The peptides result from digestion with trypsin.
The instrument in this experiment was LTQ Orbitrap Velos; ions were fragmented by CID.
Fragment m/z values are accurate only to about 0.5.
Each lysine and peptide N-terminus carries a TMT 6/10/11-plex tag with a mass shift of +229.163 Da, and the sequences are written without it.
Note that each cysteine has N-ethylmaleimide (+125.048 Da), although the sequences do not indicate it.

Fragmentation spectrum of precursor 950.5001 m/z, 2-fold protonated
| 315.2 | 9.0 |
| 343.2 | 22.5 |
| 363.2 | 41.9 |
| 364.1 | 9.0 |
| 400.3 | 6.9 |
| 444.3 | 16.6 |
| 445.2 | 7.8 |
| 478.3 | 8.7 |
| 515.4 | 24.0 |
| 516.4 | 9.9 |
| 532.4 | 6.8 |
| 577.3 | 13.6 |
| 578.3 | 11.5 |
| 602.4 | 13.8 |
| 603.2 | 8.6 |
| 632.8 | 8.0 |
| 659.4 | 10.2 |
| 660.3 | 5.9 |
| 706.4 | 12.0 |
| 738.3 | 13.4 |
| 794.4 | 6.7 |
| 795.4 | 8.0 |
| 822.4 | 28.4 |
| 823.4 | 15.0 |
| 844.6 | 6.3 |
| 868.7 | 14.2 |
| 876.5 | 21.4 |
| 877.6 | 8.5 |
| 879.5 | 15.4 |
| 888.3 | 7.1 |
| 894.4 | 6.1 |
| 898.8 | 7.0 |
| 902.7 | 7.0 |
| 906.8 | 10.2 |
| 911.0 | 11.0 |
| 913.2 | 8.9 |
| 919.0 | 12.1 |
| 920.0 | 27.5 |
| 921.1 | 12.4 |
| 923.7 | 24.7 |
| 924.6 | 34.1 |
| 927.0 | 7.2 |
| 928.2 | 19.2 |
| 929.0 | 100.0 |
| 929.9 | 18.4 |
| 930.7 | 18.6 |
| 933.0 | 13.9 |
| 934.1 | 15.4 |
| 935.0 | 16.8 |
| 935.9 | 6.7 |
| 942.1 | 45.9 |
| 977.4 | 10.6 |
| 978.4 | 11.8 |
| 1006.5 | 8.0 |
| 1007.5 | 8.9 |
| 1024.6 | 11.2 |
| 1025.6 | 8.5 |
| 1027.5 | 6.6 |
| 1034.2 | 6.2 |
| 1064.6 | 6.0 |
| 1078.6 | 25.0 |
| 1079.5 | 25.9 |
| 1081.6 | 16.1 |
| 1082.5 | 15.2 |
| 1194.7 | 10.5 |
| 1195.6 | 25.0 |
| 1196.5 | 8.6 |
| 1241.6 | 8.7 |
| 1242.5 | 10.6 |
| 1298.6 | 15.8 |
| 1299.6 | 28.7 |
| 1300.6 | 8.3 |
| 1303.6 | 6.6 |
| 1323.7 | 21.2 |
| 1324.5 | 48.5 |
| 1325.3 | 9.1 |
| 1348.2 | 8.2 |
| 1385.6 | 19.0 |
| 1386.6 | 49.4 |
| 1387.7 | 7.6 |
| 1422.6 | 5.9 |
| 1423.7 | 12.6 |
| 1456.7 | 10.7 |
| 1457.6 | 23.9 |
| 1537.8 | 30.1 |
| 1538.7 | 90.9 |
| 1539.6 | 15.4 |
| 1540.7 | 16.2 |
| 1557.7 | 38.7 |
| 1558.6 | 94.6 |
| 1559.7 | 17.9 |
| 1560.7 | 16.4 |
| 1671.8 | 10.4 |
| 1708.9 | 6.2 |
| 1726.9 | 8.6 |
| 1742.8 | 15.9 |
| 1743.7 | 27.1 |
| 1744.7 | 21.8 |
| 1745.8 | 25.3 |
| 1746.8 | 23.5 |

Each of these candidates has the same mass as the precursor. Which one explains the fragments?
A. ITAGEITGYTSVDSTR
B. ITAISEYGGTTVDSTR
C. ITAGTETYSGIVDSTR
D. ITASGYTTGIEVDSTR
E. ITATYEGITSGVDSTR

ITASGYTTGIEVDSTR (D).

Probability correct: 99%
Matched peaks: y3 +STR = 363.2, y4 +D = 478.3, y5 +V = 577.3, y6 +E = 706.4, y8 +GI = 876.5, y9 +T = 977.4, y10 +T = 1078.6, y11 +Y = 1241.6, y12 +G = 1298.6, y13 +S = 1385.6, y14 +A = 1456.7, y15 +T = 1557.7, b1 +I = 343.2, b2 +T = 444.3, b3 +A = 515.4, b4 +S = 602.4, b5 +G = 659.4, b6 +Y = 822.4, b7 +T = 923.7, b8 +T = 1024.6, b9 +G = 1081.6, b10 +I = 1194.7, b11 +E = 1323.7, b12 +V = 1422.6, b13 +D = 1537.8, y15-17 = 1540.7, b8-18 = 1006.5, b9-17 = 1064.6, a1 = 315.2, a6 = 794.4, y3 M+1 = 364.1, b3 M+1 = 516.4, b6 M+1 = 823.4, y8 M+1 = 877.6, b8 M+1 = 1025.6